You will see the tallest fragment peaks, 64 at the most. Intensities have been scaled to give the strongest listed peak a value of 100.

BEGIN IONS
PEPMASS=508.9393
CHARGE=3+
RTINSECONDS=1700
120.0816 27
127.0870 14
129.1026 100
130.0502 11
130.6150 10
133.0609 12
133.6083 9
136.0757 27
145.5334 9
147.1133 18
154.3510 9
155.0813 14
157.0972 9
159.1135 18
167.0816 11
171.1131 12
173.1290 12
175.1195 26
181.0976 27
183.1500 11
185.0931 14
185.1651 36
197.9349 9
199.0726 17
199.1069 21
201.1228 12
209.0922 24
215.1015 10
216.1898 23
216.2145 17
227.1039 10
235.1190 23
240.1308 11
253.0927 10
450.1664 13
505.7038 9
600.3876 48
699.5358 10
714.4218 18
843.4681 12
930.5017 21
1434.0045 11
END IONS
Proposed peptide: EPITGPSENPSLKR
How sure: 90%
Alternatives: none in contention
PTMs: none | Monoisotopic mass: 1523.7944 Da | Share of listed intensity explained: 24% | Cleavages seen: 6 of 13 | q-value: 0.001 | Measured neutral mass: 1523.796 Da | Order taken from the database: E1-P2, I3-P6, P10-K13
Peak annotations: y1 at 175.1195; a2 at 199.1069; b2-H2O at 209.0922; b2 at 227.1039; y5 at 600.3876; y6 at 714.4218; y7 at 843.4681; y8 at 930.5017

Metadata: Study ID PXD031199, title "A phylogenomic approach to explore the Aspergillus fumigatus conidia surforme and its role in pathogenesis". Sample details: material: conidial surface peptides (trypsin shaving); medium: potato dextrose agar. The proteins had been digested by trypsin. Acquisition instrument: Q Exactive HF.